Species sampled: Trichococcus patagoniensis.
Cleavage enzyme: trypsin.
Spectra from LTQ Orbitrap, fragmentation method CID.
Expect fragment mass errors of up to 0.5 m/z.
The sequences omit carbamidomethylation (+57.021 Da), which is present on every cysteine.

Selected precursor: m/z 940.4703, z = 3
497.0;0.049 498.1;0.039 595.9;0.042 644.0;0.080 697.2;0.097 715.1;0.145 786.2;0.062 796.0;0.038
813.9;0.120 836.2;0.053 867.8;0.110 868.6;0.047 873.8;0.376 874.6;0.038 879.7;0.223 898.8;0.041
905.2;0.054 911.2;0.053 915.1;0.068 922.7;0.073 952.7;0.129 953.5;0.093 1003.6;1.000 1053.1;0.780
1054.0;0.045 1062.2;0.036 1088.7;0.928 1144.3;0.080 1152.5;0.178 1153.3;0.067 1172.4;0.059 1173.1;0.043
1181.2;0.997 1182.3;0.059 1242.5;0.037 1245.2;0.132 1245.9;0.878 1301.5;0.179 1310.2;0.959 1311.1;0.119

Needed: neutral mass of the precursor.
Using (m/z − 1.00728) × 3, the mass is 2818.389 Da.

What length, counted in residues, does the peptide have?
It has 27 residues.

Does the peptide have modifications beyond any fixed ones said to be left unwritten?
Modifications to report: none.

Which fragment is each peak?
879.7 y17++, 952.7 y18++, 1003.6 y19++, 1053.1 y20++, 1088.7 y21++, 1152.5 y22++, 1181.2 y23++, 1245.9 y24++, 1310.2 y25++, 873.8 y25+++, 644.0 b6, 715.1 b7, 915.1 b9, 1062.2 b10, 1144.3 b22++, 1301.5 b25++, 697.2 b7-H2O

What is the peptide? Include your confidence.
SLEEGQAVTFSVEEGNRGPQATNVTKA (firm)

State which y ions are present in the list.
y17, y18, y19, y20, y21, y22, y23, y24 and y25.